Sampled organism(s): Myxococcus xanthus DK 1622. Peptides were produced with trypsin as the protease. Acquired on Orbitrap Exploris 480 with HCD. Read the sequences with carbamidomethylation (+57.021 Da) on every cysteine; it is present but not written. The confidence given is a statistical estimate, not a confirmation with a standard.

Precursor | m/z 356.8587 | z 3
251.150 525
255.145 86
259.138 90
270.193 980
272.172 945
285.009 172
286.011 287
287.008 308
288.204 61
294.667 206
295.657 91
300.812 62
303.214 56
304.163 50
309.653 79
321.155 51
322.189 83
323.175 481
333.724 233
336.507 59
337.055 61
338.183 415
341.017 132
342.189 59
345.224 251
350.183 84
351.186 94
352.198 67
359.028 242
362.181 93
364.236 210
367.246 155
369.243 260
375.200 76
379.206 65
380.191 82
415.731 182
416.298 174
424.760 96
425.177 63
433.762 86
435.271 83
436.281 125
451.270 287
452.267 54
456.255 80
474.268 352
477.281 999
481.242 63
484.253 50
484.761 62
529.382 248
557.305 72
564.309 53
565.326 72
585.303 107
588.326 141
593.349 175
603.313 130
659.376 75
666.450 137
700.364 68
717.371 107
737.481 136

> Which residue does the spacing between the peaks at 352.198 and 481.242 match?
Here the gap is 129.044, a match for glutamate (E) with its residue mass of 129.043.

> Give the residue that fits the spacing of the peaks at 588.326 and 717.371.
Observed 129.045, residue mass 129.043, matched to glutamate (E).

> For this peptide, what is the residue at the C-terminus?
Arginine, symbol R.

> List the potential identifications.
THLEHIYR - 0.99

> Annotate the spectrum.
- 338.183: y2 +YR
- 451.270: y3 +I
- 588.326: y4 +H
- 294.667: y4²⁺
- 717.371: y5 +E
- 415.731: y6²⁺ +L
- 323.175: y7³⁺ +H
- 352.198: b3 +THL
- 481.242: b4 +E
- 309.653: b5²⁺ +H
- 321.155: y2-NH3
- 350.183: y5-H2O²⁺
- 351.186: parent-NH3³⁺
Apparently also in the isolation window: RLPPEEVAR/3 at m/z 356.20, with b2 270.193, y3 345.224, b3 367.246, y4 474.268, y5 603.313, y6 700.364